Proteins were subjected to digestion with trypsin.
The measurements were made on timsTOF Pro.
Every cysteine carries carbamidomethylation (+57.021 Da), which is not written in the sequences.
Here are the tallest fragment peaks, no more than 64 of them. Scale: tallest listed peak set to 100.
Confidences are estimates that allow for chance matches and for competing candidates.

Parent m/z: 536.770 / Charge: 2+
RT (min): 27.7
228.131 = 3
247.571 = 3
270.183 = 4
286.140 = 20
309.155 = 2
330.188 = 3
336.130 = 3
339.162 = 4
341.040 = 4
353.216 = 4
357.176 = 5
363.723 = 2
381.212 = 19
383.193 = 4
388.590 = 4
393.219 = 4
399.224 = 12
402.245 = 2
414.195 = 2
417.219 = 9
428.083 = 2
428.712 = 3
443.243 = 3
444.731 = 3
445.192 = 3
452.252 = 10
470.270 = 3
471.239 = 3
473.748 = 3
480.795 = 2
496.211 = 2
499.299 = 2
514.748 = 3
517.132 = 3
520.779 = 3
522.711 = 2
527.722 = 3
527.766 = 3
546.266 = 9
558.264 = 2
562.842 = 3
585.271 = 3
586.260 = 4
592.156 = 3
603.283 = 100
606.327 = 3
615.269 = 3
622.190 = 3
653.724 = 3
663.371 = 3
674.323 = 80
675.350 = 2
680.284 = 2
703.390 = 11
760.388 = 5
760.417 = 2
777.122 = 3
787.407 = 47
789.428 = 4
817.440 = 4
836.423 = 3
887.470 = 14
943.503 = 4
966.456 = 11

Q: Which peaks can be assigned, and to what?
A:
| m/z | ion |
|---|---|
| 417.219 | y4 |
| 546.266 | y5 +E |
| 603.283 | y6 +G |
| 674.323 | y7 +A |
| 787.407 | y8 +L |
| 943.503 | y10 +GV |
| 286.140 | b3 +EGV |
| 399.224 | b4 +L |
| 470.270 | b5 +A |
| 585.271 | y6-18 |
| 586.260 | y6-17 |
| 381.212 | b4-18 |
| 452.252 | b5-18 |
| 527.766 | precursor-18^2+ |
| 270.183 | int. GVL |

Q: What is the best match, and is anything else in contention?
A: EGVLAGEGQGR, very strong

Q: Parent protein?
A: Small ribosomal subunit protein uS2 (rpsB, B8GWS3), residues 120 to 130.

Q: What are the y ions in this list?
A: y4, y5, y6, y7, y8 and y10.

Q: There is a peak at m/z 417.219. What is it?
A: m/z 417.219 is due to y4, that is, the last 4 residues (GQGR), charge 1+.